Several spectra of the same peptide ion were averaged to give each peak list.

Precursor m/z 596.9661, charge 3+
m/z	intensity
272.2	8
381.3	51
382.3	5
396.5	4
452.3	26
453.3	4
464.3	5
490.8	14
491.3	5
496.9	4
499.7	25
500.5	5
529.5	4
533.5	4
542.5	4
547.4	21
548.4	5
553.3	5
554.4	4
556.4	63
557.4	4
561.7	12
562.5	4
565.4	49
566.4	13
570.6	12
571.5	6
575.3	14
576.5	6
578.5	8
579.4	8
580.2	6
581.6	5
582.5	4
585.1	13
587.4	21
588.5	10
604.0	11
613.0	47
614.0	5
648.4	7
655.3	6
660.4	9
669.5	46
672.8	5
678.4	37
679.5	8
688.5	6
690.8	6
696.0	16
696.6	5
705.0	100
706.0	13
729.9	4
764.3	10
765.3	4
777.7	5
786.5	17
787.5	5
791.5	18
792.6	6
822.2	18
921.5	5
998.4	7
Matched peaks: y_3+ +YAK 381.3; y_4+ +A 452.3; y_5+ +I 565.4; y_6+ +L 678.4; y_7+ +L 791.5; y_13++ 688.5; b_8++ 464.3; b_9+ +A 998.4; b_9++ 499.7; b_10++ +L 556.4; b_11++ +L 613.0; b_12++ +I 669.5; b_13++ +A 705.0; b_14++ +Y 786.5; b_15++ +A 822.2; b_9-H2O++ 490.8; b_11-H2O++ 604.0; b_13-H2O++ 696.0; y_5-H2O+ or b_10-H2O++ 547.4; y_6-H2O+ or b_12-H2O++ 660.4; y_3+ isotope 382.3; y_4+ isotope 453.3; y_5+ isotope 566.4; y_6+ isotope 679.5; y_7+ isotope 792.6
Ranking:
1) M[+15.9949]HEPDVDSALLIAYAK [0.99]
Elemental formula: C79H125N19O26S | Explained intensity: 70%

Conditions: The biological source of the sample is Schizosaccharomyces pombe. Fragmented by CID. Fragments were measured at unit resolution, so match them within 0.5 m/z.